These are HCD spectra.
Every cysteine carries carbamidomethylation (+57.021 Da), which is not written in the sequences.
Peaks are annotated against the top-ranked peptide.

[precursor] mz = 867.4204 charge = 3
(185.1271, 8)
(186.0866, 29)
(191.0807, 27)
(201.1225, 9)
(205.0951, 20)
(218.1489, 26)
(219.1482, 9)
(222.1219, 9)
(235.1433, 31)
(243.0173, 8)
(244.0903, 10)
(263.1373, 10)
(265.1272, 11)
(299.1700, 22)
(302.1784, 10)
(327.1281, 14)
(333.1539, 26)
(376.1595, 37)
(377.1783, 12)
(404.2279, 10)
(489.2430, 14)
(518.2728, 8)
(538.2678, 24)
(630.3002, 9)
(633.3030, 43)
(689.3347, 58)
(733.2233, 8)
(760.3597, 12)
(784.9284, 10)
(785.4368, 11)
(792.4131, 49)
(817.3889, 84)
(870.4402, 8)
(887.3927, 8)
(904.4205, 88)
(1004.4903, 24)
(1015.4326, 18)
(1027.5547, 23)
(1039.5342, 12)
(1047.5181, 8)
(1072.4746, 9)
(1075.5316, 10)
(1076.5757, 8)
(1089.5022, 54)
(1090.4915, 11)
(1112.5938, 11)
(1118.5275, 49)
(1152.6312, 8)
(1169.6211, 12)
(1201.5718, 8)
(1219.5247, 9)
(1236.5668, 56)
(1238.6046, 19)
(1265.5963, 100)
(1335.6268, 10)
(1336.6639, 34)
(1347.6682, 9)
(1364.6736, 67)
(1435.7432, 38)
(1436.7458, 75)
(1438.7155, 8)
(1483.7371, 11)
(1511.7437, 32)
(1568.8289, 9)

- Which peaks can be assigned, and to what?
  y2 = 218.1489, y3 = 404.2279, y4 = 518.2728, y6 = 689.3347, y7 = 760.3597, y8 = 817.3889, y9 = 904.4205, y11 = 1089.5022, y12 = 1236.5668, y13 = 1335.6268, b1 = 191.0807, b3 = 376.1595, b4 = 489.2430, b6 = 792.4131, b8 = 1004.4903, b9 = 1118.5275, b10 = 1265.5963, b10^2 = 633.3030, b11 = 1364.6736, b12 = 1511.7437, y2-NH3 = 201.1225, y9-NH3 = 887.3927, y11-NH3 = 1072.4746, y12-NH3 = 1219.5247, b20-NH3^2 = 1090.4915, a11 = 1336.6639, a12 = 1483.7371, int. GQ = 186.0866, int. FG = 205.0951, int. GQI = 299.1700, int. PDN = 327.1281, int. FGQ = 333.1539

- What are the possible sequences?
  (+43.01)-FGQIFRPDNFVFGQSGAGNNWAK (confident)

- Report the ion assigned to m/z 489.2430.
  m/z 489.2430 is labelled b4, which refers to the first 4 residues (FGQI), charge 1+.

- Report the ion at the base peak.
  The peak at m/z 1265.5963 is the ion b10, which here means the first 10 residues (FGQIFRPDNF), charge 1+.